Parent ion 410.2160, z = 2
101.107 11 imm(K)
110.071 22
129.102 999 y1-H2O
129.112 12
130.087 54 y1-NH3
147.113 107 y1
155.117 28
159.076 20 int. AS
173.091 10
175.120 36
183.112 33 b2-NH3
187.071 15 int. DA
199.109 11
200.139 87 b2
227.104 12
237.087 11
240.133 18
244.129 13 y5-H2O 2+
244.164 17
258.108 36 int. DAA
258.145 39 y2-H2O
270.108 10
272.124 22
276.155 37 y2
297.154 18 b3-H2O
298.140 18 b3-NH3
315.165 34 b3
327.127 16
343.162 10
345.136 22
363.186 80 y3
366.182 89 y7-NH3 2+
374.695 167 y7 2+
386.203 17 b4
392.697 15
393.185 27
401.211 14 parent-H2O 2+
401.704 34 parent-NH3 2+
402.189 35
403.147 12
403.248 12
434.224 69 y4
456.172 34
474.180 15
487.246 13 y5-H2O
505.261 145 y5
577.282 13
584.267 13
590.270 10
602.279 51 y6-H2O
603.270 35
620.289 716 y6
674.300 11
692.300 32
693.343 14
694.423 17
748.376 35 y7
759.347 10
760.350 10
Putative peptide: AKDAASEK - firm
Mods: none
Molecular formula: C33H58N10O14
Calculated mass: 818.4134 Da
Cleavages seen: 7 of 7
Source protein: Late embryogenesis abundant protein (Amuc_0882, B2UQI0)
Position in protein: 51-58
Taxon: Akkermansia muciniphila
Neutral mass: 818.417 Da
Termini: one end was not made by the enzyme
Order not shown by the fragments: none

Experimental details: In terms of species, the sample is from Akkermansia muciniphila ATCC BAA-835. Recorded for this sample: strain: MucT (ATCC BAA-835); material: cells; medium: basal medium; treatment: vehicle control; time: 21 h. Proteins were cut into peptides with trypsin. Run on Orbitrap Exploris 480, fragmented with HCD.